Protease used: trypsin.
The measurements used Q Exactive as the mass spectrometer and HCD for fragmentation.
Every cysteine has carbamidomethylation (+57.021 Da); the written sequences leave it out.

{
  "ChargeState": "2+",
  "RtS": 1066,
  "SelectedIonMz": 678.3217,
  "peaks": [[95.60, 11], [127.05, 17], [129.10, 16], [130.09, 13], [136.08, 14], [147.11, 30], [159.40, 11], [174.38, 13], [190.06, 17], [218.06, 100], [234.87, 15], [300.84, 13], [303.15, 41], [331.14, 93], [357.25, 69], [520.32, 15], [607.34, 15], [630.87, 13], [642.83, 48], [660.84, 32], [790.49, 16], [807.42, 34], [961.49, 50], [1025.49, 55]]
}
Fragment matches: y1+ = 147.11, y3+ = 357.25, y4+ = 520.32, y5+ = 607.34, y7+ = 807.42, y9+ = 1025.49, b2+ = 218.06, b3+ = 331.14, y1-H2O+ = 129.10, y1-NH3+ = 130.09, y9-CH4SO+ = 961.49, a2+ = 190.06, a3+ = 303.15, imm(Y) = 136.08
Candidate: CGIAM(ox)EASYPIK
Chance of being right: 0.95
Runners-up: nothing close
Molecular formula: C58H94N14O19S2 | Theoretical neutral mass: 1354.6261 Da | Intensity explained: 75% | Backbone bonds with an ion: 7 of 11 | Measured neutral mass: 1354.629 Da | Residues the ladder does not order: C1-G2, A4-M5, E6-A7, P10-I11